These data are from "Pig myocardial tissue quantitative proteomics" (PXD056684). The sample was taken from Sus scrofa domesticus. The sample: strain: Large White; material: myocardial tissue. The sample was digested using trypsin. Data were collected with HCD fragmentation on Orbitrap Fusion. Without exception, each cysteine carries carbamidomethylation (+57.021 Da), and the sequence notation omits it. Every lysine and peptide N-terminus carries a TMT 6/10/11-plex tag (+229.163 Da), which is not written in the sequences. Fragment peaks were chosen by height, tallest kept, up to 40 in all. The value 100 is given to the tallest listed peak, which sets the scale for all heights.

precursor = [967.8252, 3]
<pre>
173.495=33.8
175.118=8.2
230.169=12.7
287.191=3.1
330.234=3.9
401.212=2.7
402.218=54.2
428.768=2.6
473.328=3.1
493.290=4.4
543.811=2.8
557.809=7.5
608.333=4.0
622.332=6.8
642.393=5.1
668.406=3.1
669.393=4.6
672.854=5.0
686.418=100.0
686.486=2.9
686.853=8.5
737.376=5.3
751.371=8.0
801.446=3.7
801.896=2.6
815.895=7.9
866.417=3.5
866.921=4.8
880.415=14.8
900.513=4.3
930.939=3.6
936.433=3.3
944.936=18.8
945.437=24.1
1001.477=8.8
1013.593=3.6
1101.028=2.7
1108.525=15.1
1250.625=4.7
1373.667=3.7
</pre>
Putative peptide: GDPKEEEEEEEELVDPLTTVR
Estimated probability: 99%
Next best: none in contention
Molecular formula: C118[13C]8H203N27[15N]2O48; Monoisotopic mass: 2900.4544 Da; Intensity explained: 78%; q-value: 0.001; Species: Sus scrofa; Observed mass: 2900.454 Da; Termini: one end was not made by the enzyme; Stretches of unproven order: P3-K4, P16-V20
Labelled peaks:
<pre>
173.495=33.8 "unknown"
175.118=8.2 "y1"
230.169=12.7 "whole tag"
287.191=3.1 "b1"
330.234=3.9 "unknown"
401.212=2.7 "unknown"
402.218=54.2 "b2"
428.768=2.6 "b4^2+"
473.328=3.1 "unknown"
493.290=4.4 "b5^2+"
543.811=2.8 "unknown"
557.809=7.5 "b6^2+"
608.333=4.0 "unknown"
622.332=6.8 "b7^2+"
642.393=5.1 "unknown"
668.406=3.1 "y6-18"
669.393=4.6 "y6-17"
672.854=5.0 "unknown"
686.418=100.0 "y6"
686.486=2.9 "unknown"
686.853=8.5 "b8^2+"
737.376=5.3 "unknown"
751.371=8.0 "b9^2+"
801.446=3.7 "y7"
801.896=2.6 "unknown"
815.895=7.9 "b10^2+"
866.417=3.5 "unknown"
866.921=4.8 "unknown"
880.415=14.8 "b11^2+"
900.513=4.3 "y8"
930.939=3.6 "unknown"
936.433=3.3 "unknown"
944.936=18.8 "b12^2+"
945.437=24.1 "b12^2+ 13C"
1001.477=8.8 "b13^2+"
1013.593=3.6 "y9"
1101.028=2.7 "unknown"
1108.525=15.1 "b15^2+"
1250.625=4.7 "y19^2+"
1373.667=3.7 "unknown"
</pre>